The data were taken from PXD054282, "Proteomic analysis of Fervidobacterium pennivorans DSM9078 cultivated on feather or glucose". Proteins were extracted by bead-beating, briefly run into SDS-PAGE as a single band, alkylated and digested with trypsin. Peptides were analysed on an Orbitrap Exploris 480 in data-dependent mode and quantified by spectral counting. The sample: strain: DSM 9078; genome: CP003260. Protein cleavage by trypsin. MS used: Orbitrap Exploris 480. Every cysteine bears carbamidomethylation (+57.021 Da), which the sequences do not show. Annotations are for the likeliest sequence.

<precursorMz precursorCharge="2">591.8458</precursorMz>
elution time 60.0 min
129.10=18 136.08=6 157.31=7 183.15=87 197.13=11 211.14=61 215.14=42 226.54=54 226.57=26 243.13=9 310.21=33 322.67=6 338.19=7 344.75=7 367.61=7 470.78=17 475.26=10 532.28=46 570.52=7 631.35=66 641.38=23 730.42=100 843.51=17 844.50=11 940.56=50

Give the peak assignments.
475.26 -> y4 | 532.28 -> y5 | 631.35 -> y6 | 730.42 -> y7 | 843.51 -> y8 | 940.56 -> y9 | 470.78 -> y9^2 | 243.13 -> b2 | 215.14 -> a2 | 183.15 -> internal IP-CO | 211.14 -> internal IP | 310.21 -> internal PIV

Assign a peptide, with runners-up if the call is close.
EIPIVVGVSNR
Certainty: high